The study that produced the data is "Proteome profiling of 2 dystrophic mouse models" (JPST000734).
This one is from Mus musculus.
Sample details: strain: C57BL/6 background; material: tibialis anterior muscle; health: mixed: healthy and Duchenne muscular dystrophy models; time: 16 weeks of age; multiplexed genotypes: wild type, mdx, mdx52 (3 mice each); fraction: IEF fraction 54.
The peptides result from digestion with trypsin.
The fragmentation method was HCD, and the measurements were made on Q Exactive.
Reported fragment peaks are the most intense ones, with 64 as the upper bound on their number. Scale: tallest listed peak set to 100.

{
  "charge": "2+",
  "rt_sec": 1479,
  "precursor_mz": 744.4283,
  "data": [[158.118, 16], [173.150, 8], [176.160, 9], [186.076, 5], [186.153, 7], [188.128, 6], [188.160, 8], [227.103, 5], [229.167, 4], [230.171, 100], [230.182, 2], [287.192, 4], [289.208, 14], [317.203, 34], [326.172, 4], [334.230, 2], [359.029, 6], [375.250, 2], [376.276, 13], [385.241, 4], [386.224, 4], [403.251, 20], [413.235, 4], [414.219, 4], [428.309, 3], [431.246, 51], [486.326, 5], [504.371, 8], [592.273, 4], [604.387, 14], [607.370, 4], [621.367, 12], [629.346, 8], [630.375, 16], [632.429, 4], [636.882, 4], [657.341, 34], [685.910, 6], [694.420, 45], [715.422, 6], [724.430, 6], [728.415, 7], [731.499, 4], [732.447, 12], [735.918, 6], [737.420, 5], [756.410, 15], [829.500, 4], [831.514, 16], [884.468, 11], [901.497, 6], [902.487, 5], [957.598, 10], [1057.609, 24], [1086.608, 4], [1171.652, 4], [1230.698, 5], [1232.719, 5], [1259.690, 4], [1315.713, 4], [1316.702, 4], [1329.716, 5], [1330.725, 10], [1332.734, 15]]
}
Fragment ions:
376.28: y1 +K(tmt)
604.39: y2 +K(succ)
732.45: y3 +Q
831.51: y4 +V
1057.61: y6 +PE
1171.65: y7 +N
317.20: b1 +(tmt)-S
431.25: b2 +N
657.34: b4 +PE
756.41: b5 +V
884.47: b6 +Q
715.42: y3-NH3
413.24: b2-H2O
414.22: b2-NH3
289.21: a1
403.25: a2
629.35: a4
728.42: a5
735.92: p-NH3++
227.10: internal PE
326.17: internal PEV
230.17: whole tag
Ranking:
1) (tmt)-SNPEVQK(succ)K(tmt), good
Modifications: a TMT 6/10/11-plex tag on the N-terminus, succinylation on K7 and a TMT 6/10/11-plex tag on K8 | Molecular formula: C59[13C]8H112N14[15N]2O21 | Precursor error: +1.6 ppm | Matched intensity: 58% | Source protein: Kelch-like protein 41 (Klhl41, A2AUC9) | Protein positions: 244-251 | Organism: Mus musculus | Observed mass: 1486.842 Da | Residues whose order the peaks leave open: P3-E4